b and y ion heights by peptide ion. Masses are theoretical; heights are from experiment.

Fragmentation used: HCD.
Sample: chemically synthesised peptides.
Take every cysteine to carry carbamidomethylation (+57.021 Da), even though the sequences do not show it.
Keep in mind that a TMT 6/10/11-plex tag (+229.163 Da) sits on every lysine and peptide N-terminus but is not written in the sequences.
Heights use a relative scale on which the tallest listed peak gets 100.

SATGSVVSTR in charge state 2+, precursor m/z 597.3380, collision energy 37
175.119 <88> "y1"; 276.167 <8> "y2"; 317.202 <35> "b1"; 363.199 <12> "y3"; 388.239 <24> "b2";
462.267 <7> "y4"; 489.287 <15> "b3"; 546.308 <12> "b4"; 561.336 <5> "y5"; 633.341 <68> "b5";
648.367 <6> "y6"; 705.389 <24> "y7"; 732.409 <100> "b6"; 806.437 <32> "y8"; 831.477 <60> "b7";
877.474 <40> "y9"; 918.509 <27> "b8"

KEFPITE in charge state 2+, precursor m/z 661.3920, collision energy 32
148.060 <3> "y1"; 249.108 <19> "y2"; 459.245 <15> "y4"; 480.800 <35> "b4 2+"; 537.342 <100> "b5 2+";
587.428 <3> "b1"; 587.865 <55> "b6 2+"; 606.313 <3> "y5"; 716.471 <9> "b2"; 863.539 <16> "b3";
1073.676 <6> "b5"

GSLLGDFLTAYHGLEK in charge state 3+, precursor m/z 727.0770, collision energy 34
287.192 <1> "b1"; 374.224 <3> "b2"; 376.276 <21> "y1"; 406.745 <68> "y5 2+"; 487.308 <10> "b3";
488.277 <16> "y6 2+"; 505.318 <21> "y2"; 523.795 <8> "y7 2+"; 574.319 <11> "y8 2+"; 600.392 <9> "b4";
618.402 <17> "y3"; 630.861 <3> "y9 2+"; 657.413 <4> "b5"; 675.424 <100> "y4"; 704.395 <11> "y10 2+";
752.904 <14> "b12 2+"; 772.440 <39> "b6"; 781.414 <15> "b13 2+"; 790.420 <2> "y12 2+"; 812.483 <37> "y5";
837.956 <4> "b14 2+"; 902.478 <4> "b15 2+"; 903.504 <3> "y14 2+"; 919.509 <24> "b7"; 975.546 <14> "y6";
1032.593 <7> "b8"; 1046.583 <5> "y7"; 1133.640 <6> "b9"; 1147.631 <4> "y8"; 1204.677 <10> "b10";
1367.741 <10> "b11"